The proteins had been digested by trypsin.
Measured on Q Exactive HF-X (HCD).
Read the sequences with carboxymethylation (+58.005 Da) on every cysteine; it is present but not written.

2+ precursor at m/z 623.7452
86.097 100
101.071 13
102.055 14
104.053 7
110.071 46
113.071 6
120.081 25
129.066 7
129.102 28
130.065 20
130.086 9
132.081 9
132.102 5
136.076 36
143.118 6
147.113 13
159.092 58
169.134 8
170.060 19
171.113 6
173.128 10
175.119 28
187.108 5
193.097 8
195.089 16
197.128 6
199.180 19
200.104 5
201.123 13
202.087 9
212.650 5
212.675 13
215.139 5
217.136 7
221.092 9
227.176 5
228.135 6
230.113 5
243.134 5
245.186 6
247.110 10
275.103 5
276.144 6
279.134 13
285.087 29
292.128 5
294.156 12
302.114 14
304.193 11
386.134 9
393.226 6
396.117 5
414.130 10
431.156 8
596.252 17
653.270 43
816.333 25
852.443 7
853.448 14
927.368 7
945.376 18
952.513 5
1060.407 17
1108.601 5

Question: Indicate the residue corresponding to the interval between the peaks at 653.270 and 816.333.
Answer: For a gap of 163.063, the match is tyrosine (Y), with residue mass 163.063.

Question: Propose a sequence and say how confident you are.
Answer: WDEYGPCYR, probability 99%

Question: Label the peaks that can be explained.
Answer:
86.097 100 none
101.071 13 none
102.055 14 imm. E
104.053 7 none
110.071 46 none
113.071 6 none
120.081 25 none
129.066 7 none
129.102 28 none
130.065 20 none
130.086 9 none
132.081 9 none
132.102 5 none
136.076 36 imm. Y
143.118 6 none
147.113 13 none
159.092 58 imm. W
169.134 8 none
170.060 19 none
171.113 6 none
173.128 10 none
175.119 28 y1
187.108 5 none
193.097 8 none
195.089 16 none
197.128 6 none
199.180 19 none
200.104 5 none
201.123 13 none
202.087 9 none
212.650 5 none
212.675 13 none
215.139 5 none
217.136 7 none
221.092 9 none
227.176 5 none
228.135 6 none
230.113 5 none
243.134 5 none
245.186 6 none
247.110 10 none
275.103 5 none
276.144 6 none
279.134 13 none
285.087 29 none
292.128 5 none
294.156 12 none
302.114 14 b2
304.193 11 none
386.134 9 none
393.226 6 none
396.117 5 none
414.130 10 none
431.156 8 b3
596.252 17 y4
653.270 43 y5
816.333 25 y6
852.443 7 none
853.448 14 none
927.368 7 y7-H2O
945.376 18 y7
952.513 5 none
1060.407 17 y8
1108.601 5 none